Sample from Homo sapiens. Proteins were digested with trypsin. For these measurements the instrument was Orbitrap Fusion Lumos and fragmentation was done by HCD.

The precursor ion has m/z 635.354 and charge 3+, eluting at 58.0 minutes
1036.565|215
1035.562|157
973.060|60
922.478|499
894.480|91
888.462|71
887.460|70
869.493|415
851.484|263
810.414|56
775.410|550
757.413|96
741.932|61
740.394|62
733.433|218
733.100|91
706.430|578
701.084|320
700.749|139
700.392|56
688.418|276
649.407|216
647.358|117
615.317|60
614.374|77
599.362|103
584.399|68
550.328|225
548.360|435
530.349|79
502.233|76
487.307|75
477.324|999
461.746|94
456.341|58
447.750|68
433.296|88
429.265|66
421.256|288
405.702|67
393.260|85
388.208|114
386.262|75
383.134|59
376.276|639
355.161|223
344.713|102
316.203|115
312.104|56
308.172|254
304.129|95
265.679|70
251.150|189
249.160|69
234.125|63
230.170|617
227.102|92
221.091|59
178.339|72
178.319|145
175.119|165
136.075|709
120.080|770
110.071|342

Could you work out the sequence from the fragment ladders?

The precursor at m/z 635.354 with charge 3+ has a neutral mass of 1903.040 Da.

y ions in order from the C-terminus, measured from water plus a proton (19.018):
y1 376.276: +357.258 = K(+229.16)
y2 477.324: +101.048 = T
y3 548.360: +71.036 = A
y4 649.407: +101.047 = T
y5 706.430: +57.023 = G
y6 869.493: +163.063 = Y
From the last y ion to the whole peptide (MH+): 1034.55 = a gap, left open

Reading the b ions from the N-terminus, with a proton (1.007) as the start:
b2 251.150: +250.143 = a gap (could be H + L/I, in either order)
b3 308.172: +57.022 = G
b4 421.256: +113.084 = L/I
b6 647.358: +226.102 = a gap (could be E + P, in either order)
b7 775.410: +128.052 = Q
b8 922.478: +147.068 = F
b9 1035.562: +113.084 = L/I

Result: <gap 250.143>GL<gap 226.102>QFLYGTATK(tmt), incomplete where a mass is shown. Mass does not tell L from I, so L stands for either.

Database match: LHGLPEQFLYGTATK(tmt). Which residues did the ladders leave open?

250.143 = LH (calculated 250.143)
226.102 = PE (calculated 226.095)
Total: 1903.041 Da calculated, 1903.040 Da from the precursor.

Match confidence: very strong
Fragment annotation: immonium H (110.071) | immonium F (120.080) | immonium Y (136.075) | YG internal (221.091) | PE internal (227.102) | whole tag (230.170) | b2 (251.150) | y3-H2O^2 (265.679) | b3 (308.172) | y4-H2O^2 (316.203) | y5-H2O^2 (344.713) | PEQ internal (355.161) | y1 (376.276) | b7^2 (388.208) | a4 (393.260) | b4 (421.256) | b8^2 (461.746) | y2 (477.324) | PEQF internal (502.233) | y3-H2O (530.349) | y3 (548.360) | PEQFL internal (615.317) | b6 (647.358) | y4 (649.407) | y5-H2O (688.418) | y5 (706.430) | b7 (775.410) | y6-H2O (851.484) | y6 (869.493) | a8 (894.480) | b8 (922.478) | b9 (1035.562)